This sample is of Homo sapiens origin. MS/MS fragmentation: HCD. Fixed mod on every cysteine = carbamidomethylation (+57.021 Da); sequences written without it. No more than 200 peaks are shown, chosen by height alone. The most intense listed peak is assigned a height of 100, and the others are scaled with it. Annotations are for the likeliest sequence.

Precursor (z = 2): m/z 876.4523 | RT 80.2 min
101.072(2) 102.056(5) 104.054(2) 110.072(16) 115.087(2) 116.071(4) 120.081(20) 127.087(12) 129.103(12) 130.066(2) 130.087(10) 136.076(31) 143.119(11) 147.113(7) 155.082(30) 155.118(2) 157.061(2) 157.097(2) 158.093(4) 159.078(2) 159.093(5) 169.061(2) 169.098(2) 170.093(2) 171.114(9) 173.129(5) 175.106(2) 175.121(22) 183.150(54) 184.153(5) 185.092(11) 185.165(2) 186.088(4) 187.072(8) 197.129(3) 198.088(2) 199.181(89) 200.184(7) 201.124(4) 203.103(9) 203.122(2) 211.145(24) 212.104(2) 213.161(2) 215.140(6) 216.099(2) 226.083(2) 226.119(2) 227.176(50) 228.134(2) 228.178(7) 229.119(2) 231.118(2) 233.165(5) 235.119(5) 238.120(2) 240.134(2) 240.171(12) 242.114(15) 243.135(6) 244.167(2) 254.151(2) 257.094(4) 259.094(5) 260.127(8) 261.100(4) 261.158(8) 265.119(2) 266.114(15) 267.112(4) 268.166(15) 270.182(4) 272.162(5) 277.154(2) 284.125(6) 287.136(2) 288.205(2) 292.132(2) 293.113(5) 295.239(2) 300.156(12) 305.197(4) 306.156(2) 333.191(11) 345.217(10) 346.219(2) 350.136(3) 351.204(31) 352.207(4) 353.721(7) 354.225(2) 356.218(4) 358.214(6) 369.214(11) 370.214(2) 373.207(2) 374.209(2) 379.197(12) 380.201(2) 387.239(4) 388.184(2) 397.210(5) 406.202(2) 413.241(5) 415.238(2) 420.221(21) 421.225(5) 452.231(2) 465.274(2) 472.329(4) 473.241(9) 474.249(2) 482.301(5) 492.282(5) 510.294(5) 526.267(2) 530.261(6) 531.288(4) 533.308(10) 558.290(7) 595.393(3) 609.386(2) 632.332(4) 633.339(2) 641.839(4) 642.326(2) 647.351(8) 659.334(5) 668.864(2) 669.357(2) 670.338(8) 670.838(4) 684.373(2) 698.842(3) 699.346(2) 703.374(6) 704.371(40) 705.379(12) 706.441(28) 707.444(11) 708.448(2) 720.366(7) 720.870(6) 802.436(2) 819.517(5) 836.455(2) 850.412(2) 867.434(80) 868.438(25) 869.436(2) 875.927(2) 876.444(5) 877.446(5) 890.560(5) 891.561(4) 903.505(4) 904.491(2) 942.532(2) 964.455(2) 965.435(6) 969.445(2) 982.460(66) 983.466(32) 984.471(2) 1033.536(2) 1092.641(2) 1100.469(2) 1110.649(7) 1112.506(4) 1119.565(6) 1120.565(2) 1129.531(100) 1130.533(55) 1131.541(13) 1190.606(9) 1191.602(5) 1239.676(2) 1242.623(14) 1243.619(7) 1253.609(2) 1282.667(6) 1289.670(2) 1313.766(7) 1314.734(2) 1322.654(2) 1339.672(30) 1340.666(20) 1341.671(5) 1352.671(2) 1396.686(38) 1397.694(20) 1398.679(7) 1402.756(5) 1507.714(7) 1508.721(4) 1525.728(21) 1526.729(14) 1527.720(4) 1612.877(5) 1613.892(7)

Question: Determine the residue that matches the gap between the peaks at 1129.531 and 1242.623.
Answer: That is a gap of 113.092, so it matches leucine or isoleucine (L/I) (residue mass 113.084).

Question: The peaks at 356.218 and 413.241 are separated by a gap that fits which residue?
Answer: The gap amounts to 57.023; the matching residue is glycine (G) at residue mass 57.021.

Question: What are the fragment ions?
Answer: 175.121 -> y1, 333.191 -> y3, 420.221 -> y4, 533.308 -> y5, 647.351 -> y6, 704.371 -> y7, 867.434 -> y8, 982.460 -> y9, 1129.531 -> y10, 1242.623 -> y11, 1339.672 -> y12, 670.338 -> y12 2+, 1396.686 -> y13, 698.842 -> y13 2+, 1525.728 -> y14, 227.176 -> b2, 356.218 -> b3, 413.241 -> b4, 510.294 -> b5, 158.093 -> y1-NH3, 850.412 -> y8-NH3, 964.455 -> y9-H2O, 965.435 -> y9-NH3, 1112.506 -> y10-NH3, 1322.654 -> y12-NH3, 1507.714 -> y14-H2O, 492.282 -> b5-H2O, 199.181 -> a2, 482.301 -> a5, 127.087 -> int GP-CO, 155.082 -> int GP, 159.078 -> int GT, 169.061 -> int EG-H2O, 173.129 -> int IS-CO, 183.150 -> int PI-CO, 187.072 -> int EG, 201.124 -> int IS, 211.145 -> int PI, 215.140 -> int LE-CO, 228.134 -> int NI, 233.165 -> int IF-CO, 243.135 -> int LE, 261.158 -> int IF, 266.114 -> int EGP-H2O, 268.166 -> int GPI, 284.125 -> int EGP, 300.156 -> int LEG, 358.214 -> int PIF, 397.210 -> int LEGP, 415.238 -> int GPIF, 473.241 -> int PIFD, 102.056 -> E immonium, 120.081 -> F immonium, 136.076 -> Y immonium, 184.153 -> int PI-CO 13C, 200.184 -> a2 13C, 228.178 -> b2 13C, 421.225 -> y4 13C, 670.838 -> y12 2+ 13C, 699.346 -> y13 2+ 13C, 705.379 -> y7 13C, 868.438 -> y8 13C, 869.436 -> y8 13C2, 983.466 -> y9 13C, 984.471 -> y9 13C2, 1130.533 -> y10 13C, 1131.541 -> y10 13C2, 1243.619 -> y11 13C, 1340.666 -> y12 13C, 1341.671 -> y12 13C2, 1397.694 -> y13 13C, 1508.721 -> y14-H2O 13C, 1526.729 -> y14 13C, 1527.720 -> y14 13C2

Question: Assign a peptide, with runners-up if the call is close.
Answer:
- LLEGPIFDYGNISGTR | 99%

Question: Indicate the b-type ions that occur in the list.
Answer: b2, b3, b4 and b5.

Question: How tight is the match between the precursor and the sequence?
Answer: theoretical_mz=876.4518; error=+0.6 ppm.

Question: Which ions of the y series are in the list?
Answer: y1, y3, y4, y5, y6, y7, y8, y9, y10, y11, y12, y13 and y14.

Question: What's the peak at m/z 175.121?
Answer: m/z 175.121 is due to y1, that is, the last residue (R), charge 1+.